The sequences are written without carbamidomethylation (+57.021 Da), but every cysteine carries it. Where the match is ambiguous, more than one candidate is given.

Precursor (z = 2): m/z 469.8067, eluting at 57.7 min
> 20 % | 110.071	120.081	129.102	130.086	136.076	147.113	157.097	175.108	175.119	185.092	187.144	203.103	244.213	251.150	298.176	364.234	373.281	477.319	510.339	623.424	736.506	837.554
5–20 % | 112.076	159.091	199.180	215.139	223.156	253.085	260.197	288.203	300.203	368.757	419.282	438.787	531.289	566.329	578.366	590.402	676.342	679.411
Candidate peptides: {"TTLLHLLK": "99%"}
Mods: none; Intensity explained: 74%; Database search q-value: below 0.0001; Order taken from the database: none
Ion assignments: 110.071 -> H immonium | 129.102 -> y1-H2O | 130.086 -> y1-NH3 | 147.113 -> y1 | 175.108 -> a2 | 185.092 -> b2-H2O | 187.144 -> internal TL-CO | 203.103 -> b2 | 215.139 -> internal TL | 223.156 -> internal LH-CO | 251.150 -> internal LH | 260.197 -> y2 | 298.176 -> b3-H2O | 364.234 -> internal LLH | 368.757 -> y6^2 | 373.281 -> y3 | 419.282 -> y7^2 | 477.319 -> internal LLHL | 510.339 -> y4 | 566.329 -> b5 | 623.424 -> y5 | 679.411 -> b6 | 736.506 -> y6 | 837.554 -> y7

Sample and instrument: Sample organism: Entamoeba histolytica HM-1:IMSS. The sample: strain: HM-1:IMSS; material: trophozoites; genotype: HA-EhRacM overexpression; treatment: DSP crosslinking; medium: BIS medium; extract: anti-HA co-immunoprecipitation eluate. Enzyme: trypsin. Spectra from Orbitrap Fusion Lumos.